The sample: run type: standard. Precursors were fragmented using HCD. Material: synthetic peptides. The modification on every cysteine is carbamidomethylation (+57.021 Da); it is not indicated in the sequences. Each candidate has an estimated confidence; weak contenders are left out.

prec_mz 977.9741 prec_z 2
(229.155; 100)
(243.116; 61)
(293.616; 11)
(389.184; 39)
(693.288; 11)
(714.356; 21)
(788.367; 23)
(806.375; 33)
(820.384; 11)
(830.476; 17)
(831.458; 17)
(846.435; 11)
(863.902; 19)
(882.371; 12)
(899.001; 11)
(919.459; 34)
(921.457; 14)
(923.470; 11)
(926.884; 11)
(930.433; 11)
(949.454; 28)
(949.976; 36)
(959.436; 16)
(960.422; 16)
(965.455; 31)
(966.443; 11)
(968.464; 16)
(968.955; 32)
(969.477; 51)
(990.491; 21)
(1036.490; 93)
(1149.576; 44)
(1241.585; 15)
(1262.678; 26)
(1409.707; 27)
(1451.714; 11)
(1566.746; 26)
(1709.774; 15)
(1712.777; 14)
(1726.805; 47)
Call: EGVMEFLLANHPLDCPI (prob. 0.99)
Modified residues: only the fixed ones; Formula: C87H135N21O26S2; Error: +0.4 ppm; Cleavages seen: 9 of 16; Measured neutral mass: 1953.934 Da; Stretches of unproven order: E1-E5, N10-H11, P12-L13, P16-I17
Peaks accounted for:
229.155 → y2
389.184 → y3
693.288 → b6
714.356 → y6
788.367 → b7-18
806.375 → b7
863.902 → b15^2
919.459 → b8
965.455 → y8
968.955 → prec-18^2
969.477 → prec-17^2
990.491 → b9
1036.490 → y9
1149.576 → y10
1241.585 → b11
1262.678 → y11
1409.707 → y12
1451.714 → b13
1566.746 → b14
1709.774 → b15-17
1726.805 → b15